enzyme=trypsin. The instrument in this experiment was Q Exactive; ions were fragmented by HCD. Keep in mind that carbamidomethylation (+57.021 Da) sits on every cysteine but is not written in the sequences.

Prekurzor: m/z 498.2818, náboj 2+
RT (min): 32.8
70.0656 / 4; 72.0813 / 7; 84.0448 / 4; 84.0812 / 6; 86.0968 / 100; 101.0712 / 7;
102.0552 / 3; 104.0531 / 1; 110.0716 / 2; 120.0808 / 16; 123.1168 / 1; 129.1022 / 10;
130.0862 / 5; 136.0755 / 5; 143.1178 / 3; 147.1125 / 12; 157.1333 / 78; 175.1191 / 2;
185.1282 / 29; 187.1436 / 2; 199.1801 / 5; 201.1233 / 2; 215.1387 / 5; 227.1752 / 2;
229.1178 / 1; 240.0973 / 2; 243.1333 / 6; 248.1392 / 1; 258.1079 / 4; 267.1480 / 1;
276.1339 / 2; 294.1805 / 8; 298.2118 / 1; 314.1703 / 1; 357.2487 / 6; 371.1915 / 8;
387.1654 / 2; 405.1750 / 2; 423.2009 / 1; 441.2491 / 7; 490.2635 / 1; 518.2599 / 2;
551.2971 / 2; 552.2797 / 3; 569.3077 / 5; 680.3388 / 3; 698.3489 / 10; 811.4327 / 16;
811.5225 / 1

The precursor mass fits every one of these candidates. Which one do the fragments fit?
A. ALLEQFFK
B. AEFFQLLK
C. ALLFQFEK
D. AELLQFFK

It's A: ALLEQFFK. Count the b and y ions that match: 8 for A, 1 for B, 5 for C and 5 for D.

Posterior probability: 99%
Fragment assignments: 84.04 [E-H2O immonium], 84.08 [K-NH3 immonium], 86.10 [L/I immonium], 101.07 [Q immonium], 102.06 [E immonium], 120.08 [F immonium], 129.10 [y1-H2O], 130.09 [y1-NH3], 147.11 [y1], 157.13 [a2], 185.13 [b2], 199.18 [int(LL-CO)], 215.14 [int(LE-CO)], 227.18 [int(LL)], 240.10 [int(EQ-H2O)], 243.13 [int(LE)], 248.14 [int(QF-CO)], 258.11 [int(EQ)], 276.13 [int(QF)], 294.18 [y2], 298.21 [b3], 371.19 [int(LEQ)], 387.17 [int(EQF-H2O)], 405.18 [int(EQF)], 423.20 [int(QFF)], 441.25 [y3], 518.26 [int(LEQF)], 551.30 [y4-H2O], 552.28 [y4-NH3], 569.31 [y4], 680.34 [y5-H2O], 698.35 [y5], 811.43 [y6]